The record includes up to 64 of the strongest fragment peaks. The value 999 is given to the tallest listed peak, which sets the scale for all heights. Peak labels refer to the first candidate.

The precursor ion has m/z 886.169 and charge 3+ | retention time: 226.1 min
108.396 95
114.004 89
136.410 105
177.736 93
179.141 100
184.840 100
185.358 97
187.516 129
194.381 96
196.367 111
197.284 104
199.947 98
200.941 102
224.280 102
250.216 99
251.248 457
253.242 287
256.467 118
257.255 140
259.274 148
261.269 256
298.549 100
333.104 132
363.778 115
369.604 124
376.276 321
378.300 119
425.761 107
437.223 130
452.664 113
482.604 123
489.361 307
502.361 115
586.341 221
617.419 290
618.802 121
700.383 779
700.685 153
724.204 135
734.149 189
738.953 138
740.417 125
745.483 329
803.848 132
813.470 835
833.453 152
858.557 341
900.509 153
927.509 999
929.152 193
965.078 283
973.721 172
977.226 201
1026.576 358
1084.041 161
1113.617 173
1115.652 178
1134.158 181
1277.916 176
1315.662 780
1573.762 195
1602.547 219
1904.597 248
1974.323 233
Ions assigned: 376.276 = y1; 489.361 = y2; 617.419 = y3; 745.483 = y4; 858.557 = y5; 1115.652 = y7; 586.341 = b4; 700.383 = b5; 813.470 = b6; 927.509 = b7; 1026.576 = b8; 1113.617 = b9; 1315.662 = b11
Proposed peptide: (+229.16)-GALDNLNVSSDLLEQLQQLK(+229.16)
Confidence: 99%
Runners-up: none
Modifications: a TMT 6/10/11-plex tag on the N-terminus and a TMT 6/10/11-plex tag on K20 | Molecular formula: C110[13C]8H200N28[15N]2O38 | Bonds covered: 13 of 19 | Protein: DUF4795 domain-containing protein (MGAL_10B048926, A0A8B6G5Q9) | Protein positions: 160-179 | Protein's organism: Mytilus galloprovincialis | Measured neutral mass: 2655.485 Da | Residues whose order the peaks leave open: G1-D4, S10-D11, E14-Q15

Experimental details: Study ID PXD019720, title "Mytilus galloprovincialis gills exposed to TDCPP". The sample was taken from Mytilus galloprovincialis. Sample details: run type: fraction series; material: gills; mixed conditions: control, solvent control (acetone) and TDCPP 10 µg/L at 7 and 28 days; extract: high pH reversed-phase peptide fraction; fraction: fraction 6. Cleaved with trypsin. The mass spectrometer was LTQ Orbitrap Elite.